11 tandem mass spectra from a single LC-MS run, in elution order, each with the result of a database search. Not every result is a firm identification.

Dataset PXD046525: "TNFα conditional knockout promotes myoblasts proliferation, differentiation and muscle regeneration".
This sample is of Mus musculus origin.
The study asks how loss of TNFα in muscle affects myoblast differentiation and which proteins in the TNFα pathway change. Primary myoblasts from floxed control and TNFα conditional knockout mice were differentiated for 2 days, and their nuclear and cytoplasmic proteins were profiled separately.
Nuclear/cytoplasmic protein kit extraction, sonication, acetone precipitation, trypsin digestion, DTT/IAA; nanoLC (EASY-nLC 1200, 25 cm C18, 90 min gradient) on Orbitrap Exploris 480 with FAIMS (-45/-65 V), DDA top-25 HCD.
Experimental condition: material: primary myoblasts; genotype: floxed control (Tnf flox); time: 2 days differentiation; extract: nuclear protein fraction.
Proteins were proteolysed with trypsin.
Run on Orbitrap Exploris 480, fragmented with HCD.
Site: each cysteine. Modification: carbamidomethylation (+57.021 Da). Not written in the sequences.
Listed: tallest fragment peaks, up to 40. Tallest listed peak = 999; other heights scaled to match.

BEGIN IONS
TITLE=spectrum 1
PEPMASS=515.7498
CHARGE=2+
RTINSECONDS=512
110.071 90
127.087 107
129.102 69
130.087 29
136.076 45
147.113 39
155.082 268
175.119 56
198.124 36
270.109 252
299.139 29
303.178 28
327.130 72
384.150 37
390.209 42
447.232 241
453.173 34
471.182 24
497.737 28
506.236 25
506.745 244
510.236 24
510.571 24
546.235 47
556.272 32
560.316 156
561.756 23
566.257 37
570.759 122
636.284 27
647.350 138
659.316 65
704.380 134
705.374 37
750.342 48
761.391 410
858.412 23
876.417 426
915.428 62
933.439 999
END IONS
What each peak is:
- y1, 175.119
- y3, 303.178
- y4, 390.209
- y5, 447.232
- y6, 560.316
- y7, 647.350
- y9, 761.391
- y10, 876.417
- y11, 933.439
- b2, 155.082
- b3, 270.109
- b4, 327.130
- b5, 384.150
- b6, 471.182
- y10-H2O, 858.412
- y11-H2O, 915.428
- b6-H2O, 453.173
- b7-H2O, 566.257
- a2, 127.087
- precursor-H2O(2+), 506.745
Best hit: PGDGGSLGSGAR
Probability: 0.99

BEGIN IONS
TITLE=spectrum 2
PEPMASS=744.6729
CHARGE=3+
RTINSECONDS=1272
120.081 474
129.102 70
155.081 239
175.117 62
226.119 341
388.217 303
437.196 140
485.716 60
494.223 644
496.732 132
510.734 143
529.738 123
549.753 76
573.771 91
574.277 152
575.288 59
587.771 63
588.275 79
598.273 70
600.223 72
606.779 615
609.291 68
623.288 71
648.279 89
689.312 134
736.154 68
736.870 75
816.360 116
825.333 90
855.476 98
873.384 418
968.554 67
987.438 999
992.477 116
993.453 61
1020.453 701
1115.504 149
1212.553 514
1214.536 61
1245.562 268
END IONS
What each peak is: nothing assigned
Best hit: no reliable match

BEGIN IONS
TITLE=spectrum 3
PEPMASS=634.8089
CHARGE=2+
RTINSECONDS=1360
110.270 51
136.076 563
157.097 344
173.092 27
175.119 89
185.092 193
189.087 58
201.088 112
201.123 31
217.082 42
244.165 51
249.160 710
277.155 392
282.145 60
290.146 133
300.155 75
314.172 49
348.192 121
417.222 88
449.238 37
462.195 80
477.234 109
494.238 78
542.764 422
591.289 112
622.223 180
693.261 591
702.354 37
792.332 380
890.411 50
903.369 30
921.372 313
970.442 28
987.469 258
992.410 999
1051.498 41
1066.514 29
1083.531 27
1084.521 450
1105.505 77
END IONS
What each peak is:
- y1, 175.119
- y3, 417.222
- y6, 702.354
- y8, 890.411
- y9, 987.469
- y9(2+), 494.238
- y10, 1084.521
- y10(2+), 542.764
- y11(2+), 591.289
- b2, 185.092
- b3, 282.145
- y9-NH3, 970.442
- a2, 157.097
Best hit: SPPPGMGLN(+0.98)QNR
Probability: 0.65
Competing matches: SPPPGMGLNQN(+0.98)R 0.30

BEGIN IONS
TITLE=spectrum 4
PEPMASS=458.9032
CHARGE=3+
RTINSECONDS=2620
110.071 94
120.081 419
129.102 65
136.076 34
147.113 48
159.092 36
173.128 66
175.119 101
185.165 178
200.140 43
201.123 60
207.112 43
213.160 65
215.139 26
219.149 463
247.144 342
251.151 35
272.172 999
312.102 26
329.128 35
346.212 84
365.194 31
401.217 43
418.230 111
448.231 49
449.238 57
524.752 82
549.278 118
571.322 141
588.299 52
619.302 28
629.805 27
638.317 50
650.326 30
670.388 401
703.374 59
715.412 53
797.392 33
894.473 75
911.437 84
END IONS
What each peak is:
- y1, 175.119
- y3, 448.231
- y4, 549.278
- y5, 650.326
- y6, 797.392
- y7, 911.437
- y8(2+), 524.752
- y10(2+), 638.317
- y10-NH3(2+), 629.805
- internal NIH, 365.194
- Imm-H, 110.071
- Imm-F, 120.081
- Imm-W, 159.092
Best hit: VNIHNFTTSWR
Probability: 0.99

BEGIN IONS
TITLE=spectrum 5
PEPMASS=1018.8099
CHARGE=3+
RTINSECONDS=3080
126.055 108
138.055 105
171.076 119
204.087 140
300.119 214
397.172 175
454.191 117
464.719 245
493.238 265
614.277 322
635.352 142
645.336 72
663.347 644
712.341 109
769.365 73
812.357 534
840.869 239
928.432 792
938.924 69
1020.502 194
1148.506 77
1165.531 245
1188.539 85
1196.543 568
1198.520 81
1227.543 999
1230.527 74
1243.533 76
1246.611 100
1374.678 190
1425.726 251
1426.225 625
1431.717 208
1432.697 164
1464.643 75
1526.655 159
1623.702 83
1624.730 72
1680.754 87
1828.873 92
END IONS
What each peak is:
- y10, 928.432
- y10(2+), 464.719
- y13, 1227.543
- y13(2+), 614.277
- y16, 1526.655
- y17, 1623.702
- y17(2+), 812.357
- y18(2+), 840.869
- y25(2+), 1196.543
- b8, 663.347
- b14, 1246.611
- b15, 1374.678
- b16, 1431.717
- b8-H2O, 645.336
- a8, 635.352
- internal P(+15.99)G, 171.076
- internal P(+15.99)GE, 300.119
- internal PP(+15.99)GE, 397.172
- internal P(+15.99)GPPGA, 493.238
Best hit: GLP(+15.99)GPPGAPGPQGFQGPP(+15.99)GEP(+15.99)GEP(+15.99)GGSGPMGPR
Probability: 0.15
Competing matches: GLPGPP(+15.99)GAPGPQGFQGPP(+15.99)GEP(+15.99)GEP(+15.99)GGSGPMGPR 0.15

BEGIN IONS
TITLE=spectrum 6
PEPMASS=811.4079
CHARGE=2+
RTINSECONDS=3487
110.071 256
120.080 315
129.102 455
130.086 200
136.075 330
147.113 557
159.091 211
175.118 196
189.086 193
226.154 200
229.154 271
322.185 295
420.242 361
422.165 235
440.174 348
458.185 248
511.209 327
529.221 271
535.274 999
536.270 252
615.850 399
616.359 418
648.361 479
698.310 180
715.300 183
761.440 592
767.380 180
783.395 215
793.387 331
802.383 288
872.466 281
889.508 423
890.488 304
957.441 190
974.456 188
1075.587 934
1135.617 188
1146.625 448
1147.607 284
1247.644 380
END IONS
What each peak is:
- y1, 147.113
- y4, 420.242
- y5, 535.274
- y6, 648.361
- y7, 761.440
- y8, 889.508
- y9, 1075.587
- y10, 1146.625
- y11, 1247.644
- b9, 974.456
- y1-H2O, 129.102
- y1-NH3, 130.086
- y2-NH3, 229.154
- y8-NH3, 872.466
- b5-H2O, 458.185
- b6-H2O, 529.221
- b7-H2O, 715.300
- b9-NH3, 957.441
- a2, 189.086
- Imm-W, 159.091
Best hit: ESGTTAWQLIN(+0.98)SSVK
Probability: 0.99

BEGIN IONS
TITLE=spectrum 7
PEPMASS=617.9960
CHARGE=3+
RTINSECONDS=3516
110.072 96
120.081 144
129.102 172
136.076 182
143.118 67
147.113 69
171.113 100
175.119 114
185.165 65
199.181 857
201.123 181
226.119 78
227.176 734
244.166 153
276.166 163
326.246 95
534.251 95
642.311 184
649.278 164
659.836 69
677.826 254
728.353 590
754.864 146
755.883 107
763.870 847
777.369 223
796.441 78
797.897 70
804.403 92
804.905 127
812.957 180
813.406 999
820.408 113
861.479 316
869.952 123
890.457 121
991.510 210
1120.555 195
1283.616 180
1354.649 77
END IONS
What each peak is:
- y1, 175.119
- y2, 276.166
- y4, 534.251
- y5, 649.278
- y6, 777.369
- y7, 890.457
- y8, 991.510
- y9, 1120.555
- y10, 1283.616
- y10(2+), 642.311
- y11, 1354.649
- y11(2+), 677.826
- y12(2+), 728.353
- y13(2+), 763.870
- y14(2+), 813.406
- y15(2+), 869.952
- b2, 227.176
- b3, 326.246
- b8, 861.479
- y13-H2O(2+), 754.864
- y14-H2O(2+), 804.403
- y14-NH3(2+), 804.905
- a2, 199.181
- internal VA-CO, 143.118
- internal VA, 171.113
- Imm-Y, 136.076
Best hit: LLVATAYETLKDEETR
Probability: 0.99

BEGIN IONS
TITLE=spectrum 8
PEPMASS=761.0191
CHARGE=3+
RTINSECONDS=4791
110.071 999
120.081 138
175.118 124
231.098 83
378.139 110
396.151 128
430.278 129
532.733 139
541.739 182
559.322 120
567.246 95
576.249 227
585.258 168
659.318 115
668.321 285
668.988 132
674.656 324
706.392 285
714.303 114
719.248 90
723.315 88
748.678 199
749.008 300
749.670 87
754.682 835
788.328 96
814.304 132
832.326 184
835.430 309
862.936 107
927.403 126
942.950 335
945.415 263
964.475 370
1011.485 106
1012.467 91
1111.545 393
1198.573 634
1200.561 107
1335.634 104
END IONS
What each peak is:
- y1, 175.118
- y4, 430.278
- y5, 559.322
- y6, 706.392
- y7, 835.430
- y8, 964.475
- y9, 1111.545
- y10, 1198.573
- y11, 1335.634
- y11(2+), 668.321
- y14(2+), 862.936
- y15(2+), 942.950
- y16(2+), 1011.485
- y16(3+), 674.656
- b3, 396.151
- b5, 719.248
- b6, 832.326
- b7, 945.415
- b8(2+), 541.739
- b9(2+), 585.258
- b11(2+), 723.315
- y11-H2O(2+), 659.318
- b3-H2O, 378.139
- b7-H2O, 927.403
- b8-H2O(2+), 532.733
- b9-H2O(2+), 576.249
- b11-H2O(2+), 714.303
- a2, 231.098
- precursor-H2O(3+), 754.682
- Imm-H, 110.071
- Imm-F, 120.081
Best hit: EEHCYLLHSFEEFEALAR selected as M+1
Probability: 0.99

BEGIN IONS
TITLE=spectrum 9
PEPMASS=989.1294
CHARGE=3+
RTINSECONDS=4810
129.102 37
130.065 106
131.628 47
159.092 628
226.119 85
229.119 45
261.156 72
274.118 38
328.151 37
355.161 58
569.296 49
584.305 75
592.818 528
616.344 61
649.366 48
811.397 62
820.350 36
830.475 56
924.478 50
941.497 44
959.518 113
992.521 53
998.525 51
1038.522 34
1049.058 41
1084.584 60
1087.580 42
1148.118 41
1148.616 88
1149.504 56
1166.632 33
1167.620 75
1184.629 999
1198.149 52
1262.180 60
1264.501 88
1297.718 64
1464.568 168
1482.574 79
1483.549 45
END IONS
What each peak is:
- y2, 261.156
- y5, 616.344
- y7, 830.475
- y8, 959.518
- y9, 1087.580
- y10, 1184.629
- y10(2+), 592.818
- y11, 1297.718
- y11(2+), 649.366
- b2, 229.119
- b8, 820.350
- b12, 1264.501
- b14, 1482.574
- y1-H2O, 129.102
- y10-NH3(2+), 584.305
- b14-H2O, 1464.568
- internal PQ, 226.119
- internal SW, 274.118
- internal PQE, 355.161
- internal PQETL, 569.296
- Imm-W, 159.092
Best hit: VEMGTSSQN(+0.98)DVDMSWIPQETLNQINK
Probability: 0.80

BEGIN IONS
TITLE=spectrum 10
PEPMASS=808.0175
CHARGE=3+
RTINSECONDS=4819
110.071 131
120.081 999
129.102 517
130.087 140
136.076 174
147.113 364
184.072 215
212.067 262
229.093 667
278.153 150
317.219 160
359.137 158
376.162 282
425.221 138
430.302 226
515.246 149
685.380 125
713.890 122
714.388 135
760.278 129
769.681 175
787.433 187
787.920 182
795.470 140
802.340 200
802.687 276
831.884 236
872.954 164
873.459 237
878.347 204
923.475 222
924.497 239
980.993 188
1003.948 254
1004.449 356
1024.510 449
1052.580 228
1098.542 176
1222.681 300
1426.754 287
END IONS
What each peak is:
- y1, 147.113
- y2, 278.153
- y3, 425.221
- y13(2+), 831.884
- y16(2+), 1003.948
- y19(3+), 769.681
- b7, 760.278
- b15(2+), 878.347
- y1-H2O, 129.102
- y1-NH3, 130.087
- precursor-NH3(3+), 802.340
- Imm-F, 120.081
- Imm-Y, 136.076
- y16(2+) 13C, 1004.449
Best hit: DGDKN(+0.98)NDGRIDYDEFLEFMK
Probability: 0.40
Competing matches: DGDKNN(+0.98)DGRIDYDEFLEFMK 0.40

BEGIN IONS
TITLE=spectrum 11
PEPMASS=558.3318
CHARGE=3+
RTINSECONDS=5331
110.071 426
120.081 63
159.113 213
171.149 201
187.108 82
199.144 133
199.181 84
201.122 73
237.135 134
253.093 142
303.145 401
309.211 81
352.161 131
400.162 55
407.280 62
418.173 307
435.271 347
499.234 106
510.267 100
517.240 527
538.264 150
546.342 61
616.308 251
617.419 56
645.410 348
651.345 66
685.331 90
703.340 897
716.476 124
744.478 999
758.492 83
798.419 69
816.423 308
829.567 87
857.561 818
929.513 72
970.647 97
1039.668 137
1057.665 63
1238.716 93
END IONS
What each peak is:
- y2, 303.145
- y3, 418.173
- y4, 517.240
- y5, 616.308
- y6, 703.340
- y7, 816.423
- y8, 929.513
- y11, 1238.716
- b2, 199.144
- b4, 435.271
- b6, 645.410
- b7, 744.478
- b8, 857.561
- b9, 970.647
- y3-H2O, 400.162
- y4-H2O, 499.234
- y6-H2O, 685.331
- y7-H2O, 798.419
- b10-H2O, 1039.668
- a2, 171.149
- a4, 407.280
- a8, 829.567
- internal SV-CO, 159.113
- internal SV, 187.108
- internal LS, 201.122
- internal VH, 237.135
- internal DH, 253.093
- internal VDH, 352.161
- Imm-H, 110.071
- Imm-F, 120.081
Best hit: VVVHPLVLLSVVDHF
Probability: 0.99